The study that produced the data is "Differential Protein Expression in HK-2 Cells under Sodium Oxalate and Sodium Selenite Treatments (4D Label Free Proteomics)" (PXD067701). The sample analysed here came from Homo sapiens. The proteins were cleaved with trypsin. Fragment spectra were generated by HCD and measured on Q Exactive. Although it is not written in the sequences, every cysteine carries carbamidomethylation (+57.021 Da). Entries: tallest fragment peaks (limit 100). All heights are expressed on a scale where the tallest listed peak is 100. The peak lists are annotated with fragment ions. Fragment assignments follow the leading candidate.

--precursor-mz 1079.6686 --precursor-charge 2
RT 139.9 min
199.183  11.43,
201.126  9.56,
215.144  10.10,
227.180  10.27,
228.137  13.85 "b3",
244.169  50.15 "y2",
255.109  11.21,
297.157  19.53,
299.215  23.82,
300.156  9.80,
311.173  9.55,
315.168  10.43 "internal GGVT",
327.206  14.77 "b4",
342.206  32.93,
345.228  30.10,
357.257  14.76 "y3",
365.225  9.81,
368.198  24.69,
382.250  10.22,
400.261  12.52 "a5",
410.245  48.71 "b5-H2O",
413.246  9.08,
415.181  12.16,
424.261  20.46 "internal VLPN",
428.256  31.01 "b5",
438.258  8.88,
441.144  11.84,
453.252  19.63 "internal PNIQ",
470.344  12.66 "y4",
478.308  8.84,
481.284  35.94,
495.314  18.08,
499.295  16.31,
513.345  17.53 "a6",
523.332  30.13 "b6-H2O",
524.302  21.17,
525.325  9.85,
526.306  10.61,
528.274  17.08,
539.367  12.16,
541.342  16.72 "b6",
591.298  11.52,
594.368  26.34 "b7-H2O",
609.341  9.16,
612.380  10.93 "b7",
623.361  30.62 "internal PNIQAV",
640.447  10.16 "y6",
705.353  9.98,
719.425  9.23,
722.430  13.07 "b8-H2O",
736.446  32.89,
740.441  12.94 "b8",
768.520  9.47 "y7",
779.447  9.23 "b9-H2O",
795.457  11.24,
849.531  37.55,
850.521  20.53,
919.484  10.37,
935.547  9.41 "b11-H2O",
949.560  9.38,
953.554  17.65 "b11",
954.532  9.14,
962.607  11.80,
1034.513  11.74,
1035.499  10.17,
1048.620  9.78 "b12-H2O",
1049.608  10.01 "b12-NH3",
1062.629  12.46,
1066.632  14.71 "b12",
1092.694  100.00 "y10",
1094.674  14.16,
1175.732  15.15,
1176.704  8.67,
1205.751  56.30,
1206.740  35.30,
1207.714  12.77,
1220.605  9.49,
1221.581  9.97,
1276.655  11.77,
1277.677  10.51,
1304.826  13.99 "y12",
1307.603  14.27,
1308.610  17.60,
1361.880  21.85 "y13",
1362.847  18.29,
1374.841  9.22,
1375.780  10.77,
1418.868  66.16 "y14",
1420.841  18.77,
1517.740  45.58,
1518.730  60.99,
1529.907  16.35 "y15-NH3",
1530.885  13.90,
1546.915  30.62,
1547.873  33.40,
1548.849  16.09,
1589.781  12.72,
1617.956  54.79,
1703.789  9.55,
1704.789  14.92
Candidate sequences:
1. LGGVTIAQGGVLPNIQAVLLPK (prob. 99%)
Chemical formula: C99H172N26O27
Error: +15.8 ppm
Explained intensity: 37%
Cleavages seen: 15 of 21
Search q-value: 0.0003
Observed mass: 2157.323 Da